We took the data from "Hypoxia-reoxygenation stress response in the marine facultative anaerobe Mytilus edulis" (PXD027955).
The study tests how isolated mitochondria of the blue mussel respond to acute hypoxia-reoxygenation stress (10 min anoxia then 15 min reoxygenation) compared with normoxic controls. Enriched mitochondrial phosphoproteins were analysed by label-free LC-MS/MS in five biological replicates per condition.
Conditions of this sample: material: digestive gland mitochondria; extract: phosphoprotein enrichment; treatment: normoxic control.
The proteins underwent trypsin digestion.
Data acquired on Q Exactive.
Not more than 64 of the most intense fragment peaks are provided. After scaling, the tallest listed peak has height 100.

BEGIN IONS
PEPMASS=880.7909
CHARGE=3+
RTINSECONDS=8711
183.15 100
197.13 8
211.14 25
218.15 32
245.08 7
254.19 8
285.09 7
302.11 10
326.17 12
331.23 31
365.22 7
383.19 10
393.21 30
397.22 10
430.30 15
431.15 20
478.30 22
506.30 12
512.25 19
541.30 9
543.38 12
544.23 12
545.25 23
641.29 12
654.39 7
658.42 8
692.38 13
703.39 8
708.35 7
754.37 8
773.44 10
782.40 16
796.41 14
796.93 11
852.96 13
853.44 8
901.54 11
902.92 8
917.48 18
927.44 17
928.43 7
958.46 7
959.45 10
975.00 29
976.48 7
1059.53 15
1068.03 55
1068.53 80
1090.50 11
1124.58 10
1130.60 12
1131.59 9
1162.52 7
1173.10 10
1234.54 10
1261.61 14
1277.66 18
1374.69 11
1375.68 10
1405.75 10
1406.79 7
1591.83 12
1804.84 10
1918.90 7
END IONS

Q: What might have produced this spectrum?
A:
1. (pyro)-QLAPIWDELGEKFNDKDDIVIAK, probability 0.99

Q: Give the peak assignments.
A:
183.15 → int PI-CO
197.13 → a2
211.14 → int PI
218.15 → y2
245.08 → int DE
302.11 → int WD
331.23 → y3
365.22 → a4
393.21 → b4
397.22 → int PIW
430.30 → y4
431.15 → int WDE
478.30 → a5
506.30 → b5
512.25 → int PIWD
543.38 → y5
641.29 → int PIWDE
658.42 → y6
692.38 → b6
703.39 → y12(2+)
754.37 → int PIWDEL
773.44 → y7
782.40 → y20(3+)
796.41 → y14(2+)
852.96 → y15(2+)
917.48 → y16(2+)
975.00 → y17(2+)
1059.53 → y18-NH3(2+)
1068.03 → y18(2+)
1068.53 → y18(2+)+i
1124.58 → y19(2+)
1130.60 → y10
1173.10 → y20(2+)
1277.66 → y11
1591.83 → y14